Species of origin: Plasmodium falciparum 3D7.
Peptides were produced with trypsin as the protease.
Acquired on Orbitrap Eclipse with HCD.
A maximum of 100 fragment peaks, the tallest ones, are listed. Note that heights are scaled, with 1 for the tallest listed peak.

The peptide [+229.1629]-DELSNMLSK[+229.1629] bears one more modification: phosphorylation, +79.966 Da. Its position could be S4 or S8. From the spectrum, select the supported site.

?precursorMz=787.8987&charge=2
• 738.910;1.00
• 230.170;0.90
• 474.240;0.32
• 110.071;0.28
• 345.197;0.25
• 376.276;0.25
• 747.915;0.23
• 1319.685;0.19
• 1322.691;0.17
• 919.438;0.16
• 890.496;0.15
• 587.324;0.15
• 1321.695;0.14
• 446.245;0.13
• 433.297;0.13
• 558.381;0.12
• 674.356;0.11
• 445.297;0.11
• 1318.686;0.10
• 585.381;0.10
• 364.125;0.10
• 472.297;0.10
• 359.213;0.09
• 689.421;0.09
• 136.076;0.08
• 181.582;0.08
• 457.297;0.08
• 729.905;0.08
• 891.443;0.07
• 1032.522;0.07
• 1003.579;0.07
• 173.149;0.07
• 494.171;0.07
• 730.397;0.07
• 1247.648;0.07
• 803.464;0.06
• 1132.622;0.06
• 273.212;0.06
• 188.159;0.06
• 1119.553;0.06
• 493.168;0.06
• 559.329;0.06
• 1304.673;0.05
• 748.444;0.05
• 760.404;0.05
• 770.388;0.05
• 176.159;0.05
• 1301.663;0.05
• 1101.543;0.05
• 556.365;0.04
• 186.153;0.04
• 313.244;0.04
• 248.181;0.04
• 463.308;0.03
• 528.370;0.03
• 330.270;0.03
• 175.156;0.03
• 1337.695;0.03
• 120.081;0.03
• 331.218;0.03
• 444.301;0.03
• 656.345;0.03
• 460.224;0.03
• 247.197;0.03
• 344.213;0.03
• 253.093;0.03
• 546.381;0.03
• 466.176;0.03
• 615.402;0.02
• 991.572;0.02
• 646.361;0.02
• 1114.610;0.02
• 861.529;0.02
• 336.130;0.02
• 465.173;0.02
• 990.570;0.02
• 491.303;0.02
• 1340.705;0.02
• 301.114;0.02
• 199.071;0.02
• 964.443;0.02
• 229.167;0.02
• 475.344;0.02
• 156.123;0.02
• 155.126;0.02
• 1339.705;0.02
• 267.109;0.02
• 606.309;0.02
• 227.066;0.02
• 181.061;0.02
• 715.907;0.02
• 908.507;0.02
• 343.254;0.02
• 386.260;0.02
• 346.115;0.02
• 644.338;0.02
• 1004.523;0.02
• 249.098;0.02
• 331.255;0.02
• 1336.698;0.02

Checked against b4 at 674.356, b6 at 919.438 and b7 at 1032.522: S8 fits, no fit for S4. Position of the modification: S8. Written out: [+229.1629]-DELSNMLS[+79.9663]K[+229.1629].

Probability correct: 0.99
Matched peaks:
- cleaved tag, 230.170
- b1, 345.197
- y1, 376.276
- y2-H3PO4, 445.297
- a2, 446.245
- b2, 474.240
- y3-H3PO4, 558.381
- a3, 559.329
- b3, 587.324
- a4, 646.361
- b4-H2O, 656.345
- b4, 674.356
- y4-H3PO4, 689.421
- precursor-H3PO4^2, 738.910
- b5-H2O, 770.388
- y5-H3PO4, 803.464
- y6-H3PO4, 890.496
- a6, 891.443
- b6, 919.438
- y7-H3PO4, 1003.579
- a7, 1004.523
- b7, 1032.522
- y8-H3PO4, 1132.622